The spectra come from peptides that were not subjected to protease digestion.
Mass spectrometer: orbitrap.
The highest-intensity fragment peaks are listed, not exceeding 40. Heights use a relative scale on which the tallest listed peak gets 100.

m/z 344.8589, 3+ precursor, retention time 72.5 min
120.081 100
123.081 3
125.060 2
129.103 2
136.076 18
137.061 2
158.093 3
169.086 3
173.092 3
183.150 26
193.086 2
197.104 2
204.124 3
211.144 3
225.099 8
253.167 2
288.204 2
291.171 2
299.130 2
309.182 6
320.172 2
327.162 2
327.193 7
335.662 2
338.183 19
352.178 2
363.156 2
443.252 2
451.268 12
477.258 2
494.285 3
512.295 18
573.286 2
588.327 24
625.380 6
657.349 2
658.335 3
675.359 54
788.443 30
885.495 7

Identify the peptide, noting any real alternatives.
FPISHIRY
Estimated confidence: confident, 99%

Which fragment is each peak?
338.183,y2
451.268,y3
588.327,y4
675.359,y5
788.443,y6
885.495,y7
443.252,y7++
320.172,y2-H2O
657.349,y5-H2O
658.335,y5-NH3
183.150,int. PI-CO
197.104,int. SH-CO
211.144,int. PI
225.099,int. SH
494.285,int. SHIR
120.081,imm F
136.076,imm Y